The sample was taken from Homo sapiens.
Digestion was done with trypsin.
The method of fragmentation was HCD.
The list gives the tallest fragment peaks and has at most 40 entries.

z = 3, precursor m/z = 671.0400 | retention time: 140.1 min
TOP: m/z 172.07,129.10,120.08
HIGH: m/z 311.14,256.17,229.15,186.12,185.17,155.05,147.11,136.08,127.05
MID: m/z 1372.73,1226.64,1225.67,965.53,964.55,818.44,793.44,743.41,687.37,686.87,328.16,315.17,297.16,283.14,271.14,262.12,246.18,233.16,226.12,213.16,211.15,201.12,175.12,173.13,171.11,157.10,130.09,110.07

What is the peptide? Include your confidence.
GNVGVVLFNFGKEKFEVK
Match probability: 99%

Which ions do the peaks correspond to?
y1 147.11; y2 246.18; y8 964.55; y10 1225.67; y11 1372.73; y11^2 686.87; y12^2 743.41; b2 172.07; b3 271.14; b4 328.16; y1-H2O 129.10; y1-NH3 130.09; y2-NH3 229.15; b2-NH3 155.05; b4-NH3 311.14; internal VG 157.10; internal VL-CO 185.17; internal GK 186.12; internal VL 213.16; internal VGV 256.17; internal FN 262.12; internal GKE-H2O 297.16; internal GKE 315.17; imm. F 120.08; y11^2 isotope 687.37

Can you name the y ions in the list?
y1, y2, y8, y10, y11 and y12.

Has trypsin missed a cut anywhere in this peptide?
2, C-terminal to K12 and K14.